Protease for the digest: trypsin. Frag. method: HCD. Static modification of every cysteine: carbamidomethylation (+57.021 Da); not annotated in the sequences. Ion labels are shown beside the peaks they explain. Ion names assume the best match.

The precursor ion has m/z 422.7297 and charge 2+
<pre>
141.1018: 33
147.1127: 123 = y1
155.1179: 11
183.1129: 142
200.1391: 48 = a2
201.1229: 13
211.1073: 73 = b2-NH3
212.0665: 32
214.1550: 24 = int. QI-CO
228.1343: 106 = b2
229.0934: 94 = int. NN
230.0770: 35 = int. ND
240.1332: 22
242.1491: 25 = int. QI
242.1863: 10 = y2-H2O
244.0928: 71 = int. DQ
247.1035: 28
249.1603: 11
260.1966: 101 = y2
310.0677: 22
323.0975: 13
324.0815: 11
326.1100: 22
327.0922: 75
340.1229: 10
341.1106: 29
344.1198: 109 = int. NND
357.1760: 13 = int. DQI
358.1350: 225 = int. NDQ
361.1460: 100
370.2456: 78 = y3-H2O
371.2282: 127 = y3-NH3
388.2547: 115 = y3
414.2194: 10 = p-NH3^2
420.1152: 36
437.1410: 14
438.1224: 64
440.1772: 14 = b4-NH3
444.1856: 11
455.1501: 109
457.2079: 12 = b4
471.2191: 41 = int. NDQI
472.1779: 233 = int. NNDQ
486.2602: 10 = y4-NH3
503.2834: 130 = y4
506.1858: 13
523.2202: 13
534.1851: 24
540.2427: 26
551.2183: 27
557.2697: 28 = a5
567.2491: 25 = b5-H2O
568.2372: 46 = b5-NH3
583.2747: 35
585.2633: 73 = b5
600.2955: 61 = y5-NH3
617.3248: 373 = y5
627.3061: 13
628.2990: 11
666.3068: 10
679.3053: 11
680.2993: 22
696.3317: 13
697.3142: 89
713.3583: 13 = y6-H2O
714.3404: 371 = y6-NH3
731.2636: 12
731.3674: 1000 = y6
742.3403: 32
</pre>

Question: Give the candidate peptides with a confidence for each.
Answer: INNDQIK, 99%

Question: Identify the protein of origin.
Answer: Large ribosomal subunit protein uL11 (rplK, P62432, Bdellovibrio bacteriovorus), residues 100 to 106.